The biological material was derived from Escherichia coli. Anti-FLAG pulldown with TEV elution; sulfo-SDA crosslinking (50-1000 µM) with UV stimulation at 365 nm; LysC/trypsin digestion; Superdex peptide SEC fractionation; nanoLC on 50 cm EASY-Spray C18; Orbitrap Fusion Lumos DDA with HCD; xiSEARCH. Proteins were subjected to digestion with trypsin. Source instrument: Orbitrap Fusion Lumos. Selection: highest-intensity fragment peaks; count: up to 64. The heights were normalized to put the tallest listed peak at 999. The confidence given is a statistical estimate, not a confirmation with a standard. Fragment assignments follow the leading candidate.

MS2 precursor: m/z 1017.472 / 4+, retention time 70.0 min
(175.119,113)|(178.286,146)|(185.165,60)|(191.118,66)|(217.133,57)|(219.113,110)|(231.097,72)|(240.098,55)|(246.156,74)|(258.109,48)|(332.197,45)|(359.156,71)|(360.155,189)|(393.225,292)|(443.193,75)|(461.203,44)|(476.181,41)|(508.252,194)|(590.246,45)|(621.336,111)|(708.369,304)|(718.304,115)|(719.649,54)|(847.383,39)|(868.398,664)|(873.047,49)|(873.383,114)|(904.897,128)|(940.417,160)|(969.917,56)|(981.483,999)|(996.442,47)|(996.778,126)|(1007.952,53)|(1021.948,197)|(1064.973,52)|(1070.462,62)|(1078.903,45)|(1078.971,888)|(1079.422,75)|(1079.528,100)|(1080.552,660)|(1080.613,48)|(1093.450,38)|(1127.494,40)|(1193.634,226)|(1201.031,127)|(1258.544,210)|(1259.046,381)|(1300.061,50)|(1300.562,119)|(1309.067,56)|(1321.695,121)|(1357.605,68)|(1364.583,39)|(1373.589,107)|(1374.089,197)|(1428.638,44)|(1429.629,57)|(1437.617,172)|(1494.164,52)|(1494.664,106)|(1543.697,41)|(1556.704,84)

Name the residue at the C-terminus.
Arginine, R.

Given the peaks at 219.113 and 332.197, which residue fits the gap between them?
The gap amounts to 113.084; the matching residue is leucine or isoleucine (L/I) at residue mass 113.084.

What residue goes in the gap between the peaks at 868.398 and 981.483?
The gap equals 113.085 and corresponds to leucine or isoleucine (L/I), which has a residue mass of 113.084.

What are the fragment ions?
ion	m/z
y1 +R	175.119
y2 +A	246.156
y3 +F	393.225
y4 +D	508.252
y5 +L	621.336
y6 +S	708.369
y7 +C[Carbamidomethyl]	868.398
y8 +I	981.483
y9 +V	1080.552
y10 +L	1193.634
y11 +Q	1321.695
b2 +FA	219.113
b3 +L	332.197
b11	1357.605
b12 +A	1428.638
b13 +Q	1556.704
b14^2 +H	847.383
b15^2 +D	904.897
b16^2 +A	940.417
b17^2 +Y	1021.948
b18^2 +N	1078.971
b18^3	719.649
b19^2 +P	1127.494
b20^2 +F	1201.031
b21^2 +D	1258.544
b22^2 +T	1309.067
b22^3	873.047
b23^2 +E	1373.589
b24^2 +Q	1437.617
b25^2 +L	1494.164
b25^3	996.442
b26^2 +V	1543.697
b18-NH3^2	1070.462
b22-H2O^2	1300.061
b22-NH3^2	1300.562
b23-H2O^2	1364.583
a2	191.118
internal TE	231.097
internal EQ-H2O	240.098
internal EQ	258.109
internal TEQ	359.156
internal PFD	360.155
internal PFDT	461.203
internal C[Carbamidomethyl]SLD	476.181
internal PFDTE	590.246
internal PFDTEQ	718.304
b22^3 M+1	873.383
b25^3 M+1	996.778
b21^2 M+1	1259.046
b23^2 M+1	1374.089
b12 M+1	1429.629
b25^2 M+1	1494.664

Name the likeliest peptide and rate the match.
1. FALFDDERYAEAQHDAYNPFDTEQLVIC[Carbamidomethyl]SLDFAR | confident, 99%

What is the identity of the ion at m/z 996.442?
Assignment for m/z 996.442: b25^3, i.e. the first 25 residues (FALFDDERYAEAQHDAYNPFDTEQL), charge 3+.

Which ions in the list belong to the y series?
y1, y2, y3, y4, y5, y6, y7, y8, y9, y10 and y11.